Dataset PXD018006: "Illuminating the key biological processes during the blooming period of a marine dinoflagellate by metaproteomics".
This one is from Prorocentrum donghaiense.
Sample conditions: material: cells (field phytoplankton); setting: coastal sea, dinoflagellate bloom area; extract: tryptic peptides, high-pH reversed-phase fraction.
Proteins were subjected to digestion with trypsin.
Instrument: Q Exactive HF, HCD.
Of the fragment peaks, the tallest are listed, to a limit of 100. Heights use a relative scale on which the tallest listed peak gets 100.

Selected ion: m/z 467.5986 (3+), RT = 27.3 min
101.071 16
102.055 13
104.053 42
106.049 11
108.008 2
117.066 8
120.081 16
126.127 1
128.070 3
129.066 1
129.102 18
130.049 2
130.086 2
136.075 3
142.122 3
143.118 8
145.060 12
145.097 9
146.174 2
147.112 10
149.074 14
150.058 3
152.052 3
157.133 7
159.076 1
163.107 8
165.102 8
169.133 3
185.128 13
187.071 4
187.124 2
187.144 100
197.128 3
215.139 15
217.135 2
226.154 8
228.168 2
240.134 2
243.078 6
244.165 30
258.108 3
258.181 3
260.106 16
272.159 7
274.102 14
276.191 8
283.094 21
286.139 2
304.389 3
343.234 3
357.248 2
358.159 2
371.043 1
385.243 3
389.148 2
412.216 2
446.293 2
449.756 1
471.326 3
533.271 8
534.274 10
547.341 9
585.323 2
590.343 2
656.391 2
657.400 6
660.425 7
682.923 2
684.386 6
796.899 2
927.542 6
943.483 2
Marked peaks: 147.11: y1 +K; 244.17: y2 +P; 343.23: y3 +V; 471.33: y4 +K; 927.54: y8; 215.14: b2 +TL; 129.10: y1-H2O; 130.09: y1-NH3; 226.15: y2-H2O; 585.32: y10-NH3++; 197.13: b2-H2O; 187.14: a2; 358.16: int. EEV; 389.15: int. MQE; 101.07: imm. Q; 102.06: imm. E; 104.05: imm. M
Top candidate: TLMQEEVVKVPK
Confidence in the match: secure
Mods: none | Monoisotopic mass: 1399.7745 Da | Precursor mass error: -0.4 ppm | Share of listed intensity explained: 47% | Bond coverage: 6 of 11 | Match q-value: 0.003 | Observed mass: 1399.774 Da